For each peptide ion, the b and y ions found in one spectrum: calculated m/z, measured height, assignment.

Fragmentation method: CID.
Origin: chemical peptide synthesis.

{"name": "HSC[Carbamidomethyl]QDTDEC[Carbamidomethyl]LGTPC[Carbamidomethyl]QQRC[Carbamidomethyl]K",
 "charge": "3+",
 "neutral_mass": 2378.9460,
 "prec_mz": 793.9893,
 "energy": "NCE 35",
 "peak_list": [[225.098,2,"b2"],[296.155,5,"y4++"],[307.143,7,"y2"],[314.611,5,"b5++"],[385.129,5,"b3"],[440.200,2,"y6++"],[463.245,10,"y3"],[487.169,17,"b8++"],[488.726,44,"y7++"],[513.187,5,"b4"],[539.250,10,"y8++"],[567.761,29,"y9++"],[591.303,10,"y4"],[623.727,2,"b10++"],[624.303,17,"y10++"],[628.214,41,"b5"],[652.238,5,"b11++"],[702.761,15,"b12++"],[704.318,27,"y11++"],[719.362,17,"y5"],[729.262,7,"b6"],[751.288,15,"b13++"],[768.839,90,"y12++"],[826.353,24,"y13++"],[831.303,2,"b14++"],[844.289,39,"b7"],[876.877,61,"y14++"],[879.392,7,"y6"],[934.390,17,"y15++"],[959.362,10,"b16++"],[973.332,20,"b8"],[976.445,93,"y7"],[998.419,24,"y16++"],[1077.493,10,"y8"],[1078.435,100,"y17++"],[1117.427,17,"b18++"],[1121.951,90,"y18++"],[1133.362,12,"b9"],[1134.514,27,"y9"],[1246.446,15,"b10"],[1247.598,2,"y10"],[1404.516,10,"b12"]]}

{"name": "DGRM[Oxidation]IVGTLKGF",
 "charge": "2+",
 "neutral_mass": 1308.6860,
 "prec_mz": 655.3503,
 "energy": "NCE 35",
 "peak_list": [[223.108,2,"y2"],[329.157,3,"b3"],[351.203,19,"y3"],[423.711,7,"b8++"],[464.287,8,"y4"],[476.192,2,"b4"],[480.253,2,"b9++"],[544.300,5,"b10++"],[565.334,19,"y5"],[569.326,3,"y10++"],[572.811,66,"b11++"],[589.276,15,"b5"],[597.837,95,"y11++"],[622.356,22,"y6"],[688.345,32,"b6"],[721.424,7,"y7"],[745.366,7,"b7"],[834.508,3,"y8"],[846.414,27,"b8"],[959.498,100,"b9"],[981.544,2,"y9"],[1087.593,7,"b10"],[1144.614,2,"b11"]]}

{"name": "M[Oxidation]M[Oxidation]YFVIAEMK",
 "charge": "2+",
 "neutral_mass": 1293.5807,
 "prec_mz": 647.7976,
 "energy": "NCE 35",
 "peak_list": [[278.153,24,"y2"],[295.078,24,"b2"],[296.162,2,"y5++"],[407.196,10,"y3"],[458.141,19,"b3"],[478.233,57,"y4"],[500.762,1,"y8++"],[574.280,4,"y9++"],[591.317,59,"y5"],[605.210,17,"b4"],[690.385,48,"y6"],[704.278,21,"b5"],[817.362,18,"b6"],[837.454,73,"y7"],[888.399,10,"b7"],[1000.517,100,"y8"],[1017.442,19,"b8"],[1147.553,6,"y9"],[1148.483,7,"b9"]]}

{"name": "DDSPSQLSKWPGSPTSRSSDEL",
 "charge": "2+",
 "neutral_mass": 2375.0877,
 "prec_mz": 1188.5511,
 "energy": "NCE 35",
 "peak_list": [[630.237,1,"b6"],[693.320,1,"b13++"],[743.321,4,"b7"],[793.369,1,"y7"],[830.353,4,"b8"],[873.936,2,"y16++"],[913.937,1,"b17++"],[937.966,2,"y17++"],[957.453,1,"b18++"],[958.448,3,"b9"],[981.482,3,"y18++"],[991.469,13,"y9"],[1000.969,5,"b19++"],[1030.008,10,"y19++"],[1058.483,34,"b20++"],[1073.524,100,"y20++"],[1078.501,4,"y10"],[1123.004,20,"b21++"],[1131.038,48,"y21++"],[1135.523,7,"y11"],[1144.527,29,"b10"],[1232.575,87,"y12"],[1241.580,1,"b11"],[1298.601,1,"b12"],[1385.633,4,"b13"],[1418.655,31,"y13"],[1546.750,6,"y14"],[1633.782,10,"y15"],[1746.866,3,"y16"]]}